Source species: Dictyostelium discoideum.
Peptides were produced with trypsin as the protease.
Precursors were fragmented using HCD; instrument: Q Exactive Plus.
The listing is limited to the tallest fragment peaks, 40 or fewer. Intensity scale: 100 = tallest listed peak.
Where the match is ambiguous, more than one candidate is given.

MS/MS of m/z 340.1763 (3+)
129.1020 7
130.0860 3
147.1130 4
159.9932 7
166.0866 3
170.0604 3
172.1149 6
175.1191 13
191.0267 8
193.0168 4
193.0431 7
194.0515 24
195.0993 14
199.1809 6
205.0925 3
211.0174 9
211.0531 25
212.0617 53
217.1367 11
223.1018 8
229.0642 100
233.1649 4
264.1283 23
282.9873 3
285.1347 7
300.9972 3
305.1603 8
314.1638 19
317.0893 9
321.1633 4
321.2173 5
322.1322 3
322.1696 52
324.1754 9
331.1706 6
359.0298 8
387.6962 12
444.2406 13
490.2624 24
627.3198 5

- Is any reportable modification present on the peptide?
  No, none to report.

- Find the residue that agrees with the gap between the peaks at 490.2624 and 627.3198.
  Gap of 137.0574 observed, consistent with residue mass 137.0589 for histidine (H).

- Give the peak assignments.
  {"y1": 175.1191, "a2": 217.1367, "y5-H2O(2+)": 305.1603, "y5(2+)": 314.1638, "y6(2+)": 387.6962, "y7(2+)": 444.2406, "y4": 490.2624, "y5": 627.3198}

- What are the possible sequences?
  MLFHSIDR (99%)

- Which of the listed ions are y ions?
  y1, y4, y5, y6 and y7.

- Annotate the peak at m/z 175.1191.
  The ion at m/z 175.1191 is y1, corresponding to the last residue (R), charge 1+.

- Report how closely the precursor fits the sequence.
  By calculation the m/z is 340.1761, which means an error of +0.5 ppm.